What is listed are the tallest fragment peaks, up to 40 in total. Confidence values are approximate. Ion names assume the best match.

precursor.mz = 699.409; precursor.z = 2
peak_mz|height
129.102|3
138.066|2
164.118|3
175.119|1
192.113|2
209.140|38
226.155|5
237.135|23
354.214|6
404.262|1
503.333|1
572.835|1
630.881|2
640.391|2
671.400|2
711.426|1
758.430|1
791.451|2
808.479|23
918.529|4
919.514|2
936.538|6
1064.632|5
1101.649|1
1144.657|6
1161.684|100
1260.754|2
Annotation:
175.119 y1 +R
404.262 y3 +KT
503.333 y4 +V
640.391 y5 +H
711.426 y6 +A
808.479 y7 +P
936.538 y8 +Q
1064.632 y9 +K
1161.684 y10 +P
1260.754 y11 +V
630.881 y11(2+)
237.135 b2 +HV
758.430 b7
791.451 y7-NH3
918.529 y8-H2O
919.514 y8-NH3
1144.657 y10-NH3
572.835 y10-NH3(2+)
209.140 a2
226.155 int(PK)
354.214 int(PKQ)
Match: HVPKQPAHVKTR - 0.99
Mods: none
Elemental formula: C62H104N22O15
Matched intensity: 94%
Backbone bonds with an ion: 10 of 11
Source protein: Small ribosomal subunit protein uS15m (mrps-15, Q9NAP9)
Protein's organism: Caenorhabditis elegans

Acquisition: This one is from Caenorhabditis elegans. Sample conditions: strain: syp-4::ha(ie29); gfp::cosa-1(meIs8); genotype: HA-tagged SYP-4, GFP-tagged COSA-1; material: meiotic nuclei from germline; time: young adult (48 hours after L1); medium: peptone-enriched nematode growth medium with E. coli OP50; treatment: bait: anti-HA antibody (SYP-4::HA); extract: anti-HA immunoprecipitation, in-gel digestion. Proteolysis: chymotrypsin.